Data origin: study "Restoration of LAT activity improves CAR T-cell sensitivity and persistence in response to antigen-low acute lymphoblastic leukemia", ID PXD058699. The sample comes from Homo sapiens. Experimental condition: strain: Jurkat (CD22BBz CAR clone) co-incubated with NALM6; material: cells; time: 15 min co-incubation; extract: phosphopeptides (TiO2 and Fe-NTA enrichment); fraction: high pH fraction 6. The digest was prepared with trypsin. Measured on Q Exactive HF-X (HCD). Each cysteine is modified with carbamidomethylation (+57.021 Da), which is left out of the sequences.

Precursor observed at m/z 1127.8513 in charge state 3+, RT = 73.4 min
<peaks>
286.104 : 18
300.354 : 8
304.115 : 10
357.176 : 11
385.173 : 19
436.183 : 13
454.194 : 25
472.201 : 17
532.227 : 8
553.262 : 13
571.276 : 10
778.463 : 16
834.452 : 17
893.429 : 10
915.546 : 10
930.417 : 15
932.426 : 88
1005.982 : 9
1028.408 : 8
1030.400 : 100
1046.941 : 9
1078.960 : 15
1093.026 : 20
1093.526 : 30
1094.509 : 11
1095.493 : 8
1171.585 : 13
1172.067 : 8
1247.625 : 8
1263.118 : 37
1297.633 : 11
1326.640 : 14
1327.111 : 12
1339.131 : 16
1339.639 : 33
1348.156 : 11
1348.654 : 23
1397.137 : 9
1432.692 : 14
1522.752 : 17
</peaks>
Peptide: ESSVSVTS[+79.9663]PSGVSSSTSGGVSSTSNMHGSLLQEK[+4.0251]
Est. probability: 0.85
Also possible: something unlisted [0.15]
Modifications: phosphorylation on S8 and a SILAC label on K34 | Precursor error: +2.7 ppm | Explained intensity: 33% | Protein's organism: Homo sapiens | Measured neutral mass: 3380.532 Da
Assigned peaks:
286.10 b(3)-H2O+
304.12 b(3)+
385.17 b(4)-H2O+
472.20 b(5)-H2O+
571.28 b(6)-H2O+
778.46 y(7)+
1093.03 y(22)++
1093.53 y(22)++ iso1
1263.12 y(26)++
1297.63 y(27)-H3PO4++
1348.16 y(28)-H3PO4++
1348.65 y(28)-H3PO4++ iso1
1397.14 y(28)++
1522.75 y(14)+